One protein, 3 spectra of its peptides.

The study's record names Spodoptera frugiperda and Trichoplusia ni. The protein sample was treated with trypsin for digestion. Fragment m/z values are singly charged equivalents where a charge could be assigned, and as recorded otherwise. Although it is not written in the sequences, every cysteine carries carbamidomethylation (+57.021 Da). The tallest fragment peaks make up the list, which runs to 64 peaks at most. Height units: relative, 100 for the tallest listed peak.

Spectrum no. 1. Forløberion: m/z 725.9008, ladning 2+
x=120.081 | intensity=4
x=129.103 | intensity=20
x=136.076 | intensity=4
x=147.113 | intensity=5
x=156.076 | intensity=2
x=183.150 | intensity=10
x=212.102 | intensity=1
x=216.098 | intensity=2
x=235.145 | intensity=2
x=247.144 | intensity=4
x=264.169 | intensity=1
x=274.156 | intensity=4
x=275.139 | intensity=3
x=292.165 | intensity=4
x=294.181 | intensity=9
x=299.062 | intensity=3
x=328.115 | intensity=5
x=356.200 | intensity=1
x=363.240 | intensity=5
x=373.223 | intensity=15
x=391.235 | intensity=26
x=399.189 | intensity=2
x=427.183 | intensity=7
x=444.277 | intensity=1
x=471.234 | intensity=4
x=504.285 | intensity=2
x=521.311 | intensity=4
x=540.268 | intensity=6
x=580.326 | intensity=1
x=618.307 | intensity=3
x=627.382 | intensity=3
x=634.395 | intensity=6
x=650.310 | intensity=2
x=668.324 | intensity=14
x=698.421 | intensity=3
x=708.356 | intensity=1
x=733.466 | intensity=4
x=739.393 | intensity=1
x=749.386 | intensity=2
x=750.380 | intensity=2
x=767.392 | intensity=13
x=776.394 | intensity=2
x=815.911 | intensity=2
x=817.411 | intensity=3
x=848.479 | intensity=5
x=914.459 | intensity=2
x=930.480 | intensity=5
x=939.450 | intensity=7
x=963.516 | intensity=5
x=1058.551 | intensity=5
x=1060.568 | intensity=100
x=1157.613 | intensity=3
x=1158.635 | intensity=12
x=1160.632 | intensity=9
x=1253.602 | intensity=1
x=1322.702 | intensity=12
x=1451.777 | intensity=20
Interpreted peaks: y(1) +K 147.113, y(2) +F 294.181, y(4) +QV 521.311, y(5) +L 634.395, y(6) +V 733.466, y(7) +D 848.479, y(8) +D 963.516, y(9) +P 1060.568, y(10)^2 +V 580.326, y(11) +Y 1322.702, b(2) +KY 292.165, b(3) +V 391.235, b(7) 817.411, b(8) +L 930.480, b(9) +Q 1058.551, b(10) +V 1157.613, y(1)-H2O 129.103, y(4)-NH3 504.285, b(2)-H2O 274.156, b(2)-NH3 275.139, b(3)-H2O 373.223, a(2) 264.169, a(3) 363.240, internal VF 247.144, internal PDD 328.115, internal VPDD 427.183, internal PDDVL 540.268, internal PDDVLQ 668.324, imm. F 120.081, imm. Y 136.076
Sequence: KYVPDDVLQVFK
Reliability: 99%

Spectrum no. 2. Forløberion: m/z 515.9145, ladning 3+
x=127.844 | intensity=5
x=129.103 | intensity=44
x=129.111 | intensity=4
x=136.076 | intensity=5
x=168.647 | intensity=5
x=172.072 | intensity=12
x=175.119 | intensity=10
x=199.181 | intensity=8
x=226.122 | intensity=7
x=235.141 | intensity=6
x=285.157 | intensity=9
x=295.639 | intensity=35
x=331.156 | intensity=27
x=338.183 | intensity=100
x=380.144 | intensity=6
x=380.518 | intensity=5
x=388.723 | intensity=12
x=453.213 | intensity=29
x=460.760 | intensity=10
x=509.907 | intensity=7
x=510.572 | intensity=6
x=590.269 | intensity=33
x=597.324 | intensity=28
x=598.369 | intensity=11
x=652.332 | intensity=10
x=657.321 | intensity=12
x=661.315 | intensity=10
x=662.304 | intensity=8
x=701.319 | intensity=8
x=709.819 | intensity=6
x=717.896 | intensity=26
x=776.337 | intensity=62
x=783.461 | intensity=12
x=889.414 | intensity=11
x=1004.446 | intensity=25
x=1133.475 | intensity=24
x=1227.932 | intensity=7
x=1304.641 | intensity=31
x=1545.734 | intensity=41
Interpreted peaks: y(1) +R 175.119, y(2) +Y 338.183, y(3) +D 453.213, y(4) +H 590.269, y(4)^2 295.639, y(5) +A 661.315, y(5)^2 331.156, y(6) +D 776.337, y(7) +L 889.414, y(8) +D 1004.446, y(9) +E 1133.475, b(6) 657.321, b(2)-NH3 226.122, parent-H2O^3 509.907, parent 1545.734, internal NG 172.072, internal NGL 285.157, imm. Y 136.076
Sequence: KNGLEDLDAHDYR
Reliability: 99%

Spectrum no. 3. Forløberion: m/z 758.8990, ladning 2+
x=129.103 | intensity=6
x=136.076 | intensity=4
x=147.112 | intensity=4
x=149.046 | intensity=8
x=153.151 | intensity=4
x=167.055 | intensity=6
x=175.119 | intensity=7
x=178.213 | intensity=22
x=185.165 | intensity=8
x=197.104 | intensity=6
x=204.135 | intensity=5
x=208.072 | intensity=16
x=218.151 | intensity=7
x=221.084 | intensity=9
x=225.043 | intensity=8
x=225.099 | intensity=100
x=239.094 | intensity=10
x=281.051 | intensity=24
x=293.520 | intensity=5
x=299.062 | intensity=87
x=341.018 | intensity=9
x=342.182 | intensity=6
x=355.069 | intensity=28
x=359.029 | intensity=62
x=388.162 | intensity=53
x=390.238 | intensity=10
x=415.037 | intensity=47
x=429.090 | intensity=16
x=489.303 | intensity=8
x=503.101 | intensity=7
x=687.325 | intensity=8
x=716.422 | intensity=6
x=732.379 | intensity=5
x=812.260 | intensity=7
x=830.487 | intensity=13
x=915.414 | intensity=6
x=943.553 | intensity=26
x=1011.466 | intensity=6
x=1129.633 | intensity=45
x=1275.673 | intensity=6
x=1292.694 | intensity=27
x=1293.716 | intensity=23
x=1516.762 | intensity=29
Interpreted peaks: y(1) +K 147.112, y(2) +A 218.151, y(4) +AT 390.238, y(5) +V 489.303, y(7) +NI 716.422, y(8) +N 830.487, y(9) +L 943.553, y(10) +W 1129.633, y(11) +Y 1292.694, b(2) +SH 225.099, b(3) +Y 388.162, b(5) +WL 687.325, b(7) +NN 915.414, y(1)-H2O 129.103, y(11)-NH3 1275.673, b(8)-NH3 1011.466, a(2) 197.104, imm. Y 136.076
Sequence: SHYWLNNIVATAK
Reliability: 99%

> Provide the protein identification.
Bleomycin hydrolase (LOC113502864, A0A7E5WI75, Trichoplusia ni).

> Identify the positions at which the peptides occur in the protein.
SHYWLNNIVATAK (136-148), KNGLEDLDAHDYR (360-372), KYVPDDVLQVFK (451-462).

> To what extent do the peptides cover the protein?
In residues: 38 of 484, or 8%.